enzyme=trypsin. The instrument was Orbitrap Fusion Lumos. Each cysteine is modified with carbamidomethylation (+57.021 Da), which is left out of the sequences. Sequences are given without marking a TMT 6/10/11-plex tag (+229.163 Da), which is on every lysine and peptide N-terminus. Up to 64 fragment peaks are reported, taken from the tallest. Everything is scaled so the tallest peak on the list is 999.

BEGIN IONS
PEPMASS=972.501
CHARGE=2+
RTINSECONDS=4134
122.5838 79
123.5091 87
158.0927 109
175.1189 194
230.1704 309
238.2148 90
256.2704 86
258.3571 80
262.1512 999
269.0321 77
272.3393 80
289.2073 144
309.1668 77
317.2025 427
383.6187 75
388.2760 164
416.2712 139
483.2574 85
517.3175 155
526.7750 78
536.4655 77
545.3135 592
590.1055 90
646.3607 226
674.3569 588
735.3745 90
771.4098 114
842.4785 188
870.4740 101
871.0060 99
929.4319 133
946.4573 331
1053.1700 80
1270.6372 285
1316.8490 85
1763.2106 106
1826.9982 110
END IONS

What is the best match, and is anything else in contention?
1. SVEEPVQPGGTGLSDSR (very high, 99%)

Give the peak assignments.
158.0927,y1-NH3
175.1189,y1
230.1704,intact tag
262.1512,y2
289.2073,a1
317.2025,b1
388.2760,a2
416.2712,b2
483.2574,internal PGGTGL
517.3175,a3
545.3135,b3
646.3607,a4
674.3569,b4
771.4098,b5
842.4785,a6
870.4740,b6
929.4319,y10-NH3
946.4573,y10
1270.6372,y13

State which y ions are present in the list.
y1, y2, y10 and y13.